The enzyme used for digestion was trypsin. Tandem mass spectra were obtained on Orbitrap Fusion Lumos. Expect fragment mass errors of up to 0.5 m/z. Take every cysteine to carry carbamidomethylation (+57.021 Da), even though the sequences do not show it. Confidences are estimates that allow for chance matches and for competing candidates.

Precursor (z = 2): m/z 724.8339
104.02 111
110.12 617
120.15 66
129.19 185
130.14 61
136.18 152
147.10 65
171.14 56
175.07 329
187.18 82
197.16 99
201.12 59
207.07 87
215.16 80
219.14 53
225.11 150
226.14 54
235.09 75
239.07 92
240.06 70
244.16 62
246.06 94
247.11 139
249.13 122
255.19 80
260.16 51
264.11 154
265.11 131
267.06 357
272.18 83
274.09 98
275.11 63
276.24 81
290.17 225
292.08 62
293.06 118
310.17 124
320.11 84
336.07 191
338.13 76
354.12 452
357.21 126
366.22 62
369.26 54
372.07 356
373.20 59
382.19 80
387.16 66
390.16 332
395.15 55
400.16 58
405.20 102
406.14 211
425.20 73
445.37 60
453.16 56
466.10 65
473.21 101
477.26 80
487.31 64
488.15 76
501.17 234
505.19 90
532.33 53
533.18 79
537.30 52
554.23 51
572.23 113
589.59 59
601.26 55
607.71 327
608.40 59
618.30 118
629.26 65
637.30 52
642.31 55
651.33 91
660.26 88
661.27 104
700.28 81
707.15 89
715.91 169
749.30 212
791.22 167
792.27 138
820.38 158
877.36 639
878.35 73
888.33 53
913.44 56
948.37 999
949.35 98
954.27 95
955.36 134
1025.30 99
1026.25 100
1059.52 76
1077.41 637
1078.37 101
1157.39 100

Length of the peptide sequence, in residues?
Length: 13 residues.

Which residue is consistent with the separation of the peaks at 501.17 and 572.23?
A residue mass of 71.04, that of alanine (A), matches the observed gap of 71.06.

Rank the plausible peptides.
FSHEAGAMLDNTR
Confidence: confident, 99%

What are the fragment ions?
948.37 is y9; 877.36 is y8; 1077.41 is y10; 110.12 is imm H; 354.12 is b3-18; 372.07 is b3; 390.16 is y3; 175.07 is y1; 607.71 is y11^2+; 501.17 is b4; 749.30 is y6; 715.91 is parent-18^2+; 820.38 is y7; 618.30 is y5; 572.23 is b5; 104.02 is imm M; 1078.37 is y10 M+1; 473.21 is a4; 949.35 is y9 M+1; 651.33 is y12^2+; 505.19 is y4; 207.07 is a2; 276.24 is y2; 700.28 is b7; 488.15 is y4-17; 235.09 is b2; 878.35 is y8 M+1; 629.26 is b6; 554.23 is b5-18

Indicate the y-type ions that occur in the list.
y1, y2, y3, y4, y5, y6, y7, y8, y9, y10, y11 and y12.

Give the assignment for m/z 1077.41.
Ion y10 is the peak at m/z 1077.41: the last 10 residues (EAGAMLDNTR), charge 1+.

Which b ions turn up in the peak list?
b2, b3, b4, b5, b6 and b7.